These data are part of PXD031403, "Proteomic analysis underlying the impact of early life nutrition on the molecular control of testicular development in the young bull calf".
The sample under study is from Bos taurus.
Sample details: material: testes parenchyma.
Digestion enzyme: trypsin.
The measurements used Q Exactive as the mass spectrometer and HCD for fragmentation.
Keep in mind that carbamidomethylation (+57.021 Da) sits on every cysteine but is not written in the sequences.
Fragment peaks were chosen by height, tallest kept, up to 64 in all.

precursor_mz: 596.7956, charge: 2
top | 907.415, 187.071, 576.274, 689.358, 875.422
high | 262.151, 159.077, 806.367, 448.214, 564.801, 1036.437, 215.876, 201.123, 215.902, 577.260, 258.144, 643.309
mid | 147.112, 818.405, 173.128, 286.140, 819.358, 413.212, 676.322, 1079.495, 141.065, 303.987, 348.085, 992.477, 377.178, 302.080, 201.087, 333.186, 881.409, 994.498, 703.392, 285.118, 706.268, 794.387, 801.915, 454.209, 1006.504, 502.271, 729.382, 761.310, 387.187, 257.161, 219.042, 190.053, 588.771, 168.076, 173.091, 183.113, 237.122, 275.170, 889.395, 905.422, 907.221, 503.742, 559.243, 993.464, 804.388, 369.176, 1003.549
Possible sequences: {"ISSTQVEDTGR": "secure"}
Chemical formula: C47H81N15O21 | Calculated monoisotopic mass: 1191.5731 Da | Bond coverage: 8 of 10 | Source protein: Hemicentin-1 (HMCN1, E1BE11) | Position in protein: 3586-3596 | Protein's organism: Bos taurus
Interpreted peaks:
- 173.128: a2
- 183.113: b2-18
- 201.123: b2
- 333.186: y3
- 448.214: y4
- 559.243: y5-18
- 577.260: y5
- 676.322: y6
- 804.388: y7
- 905.422: y8
- 992.477: y9
- 1079.495: y10